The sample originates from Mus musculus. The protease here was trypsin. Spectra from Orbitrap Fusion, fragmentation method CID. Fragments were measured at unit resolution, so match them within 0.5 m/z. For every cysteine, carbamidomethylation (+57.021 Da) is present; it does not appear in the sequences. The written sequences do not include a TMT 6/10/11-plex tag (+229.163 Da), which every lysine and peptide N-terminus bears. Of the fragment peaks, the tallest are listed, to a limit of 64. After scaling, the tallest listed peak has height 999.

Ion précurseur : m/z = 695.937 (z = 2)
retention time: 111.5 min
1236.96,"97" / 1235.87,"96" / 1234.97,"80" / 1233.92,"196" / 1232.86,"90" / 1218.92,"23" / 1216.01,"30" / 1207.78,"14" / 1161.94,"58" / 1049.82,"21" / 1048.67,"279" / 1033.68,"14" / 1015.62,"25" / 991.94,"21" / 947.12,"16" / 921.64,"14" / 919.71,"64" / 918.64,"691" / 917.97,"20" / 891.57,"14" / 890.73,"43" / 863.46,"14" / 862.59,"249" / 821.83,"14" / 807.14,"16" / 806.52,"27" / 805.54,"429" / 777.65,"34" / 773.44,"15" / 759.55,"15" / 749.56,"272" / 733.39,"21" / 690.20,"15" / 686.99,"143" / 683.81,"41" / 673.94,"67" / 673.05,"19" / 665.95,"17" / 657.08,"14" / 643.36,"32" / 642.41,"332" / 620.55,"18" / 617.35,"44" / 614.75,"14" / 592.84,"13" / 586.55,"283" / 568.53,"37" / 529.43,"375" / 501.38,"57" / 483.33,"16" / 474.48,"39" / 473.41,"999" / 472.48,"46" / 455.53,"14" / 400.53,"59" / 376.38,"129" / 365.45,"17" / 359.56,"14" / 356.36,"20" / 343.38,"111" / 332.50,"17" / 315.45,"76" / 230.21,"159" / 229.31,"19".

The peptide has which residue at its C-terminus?
Lysine [K].

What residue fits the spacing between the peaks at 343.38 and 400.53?
The separation is 57.15, consistent with glycine (G) at residue mass 57.02.

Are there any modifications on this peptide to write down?
No, none to report.

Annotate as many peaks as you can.
y1 at 376.38, y2 at 473.41, y3 at 586.55, y4 at 749.56, y5 at 862.59, y7 at 1048.67, b1 at 343.38, b2 at 400.53, b3 at 529.43, b4 at 642.41, b5 at 805.54, b6 at 918.64, b7 at 1015.62, y3-H2O at 568.53, a1 at 315.45, a3 at 501.38, a5 at 777.65, a6 at 890.73, precursor-H2O++ at 686.99, y2 iso1 at 474.48, b4 iso1 at 643.36, b5 iso1 at 806.52, y5 iso1 at 863.46, b6 iso1 at 919.71, y7 iso1 at 1049.82

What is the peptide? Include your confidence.
* IGELYLPK 0.99

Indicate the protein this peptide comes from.
Serine protease inhibitor A3M (Serpina3m, Q03734), residues 306 to 313.

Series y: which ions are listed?
y1, y2, y3, y4, y5 and y7.

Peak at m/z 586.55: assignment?
The ion at m/z 586.55 is y3, corresponding to the last 3 residues (LPK), charge 1+.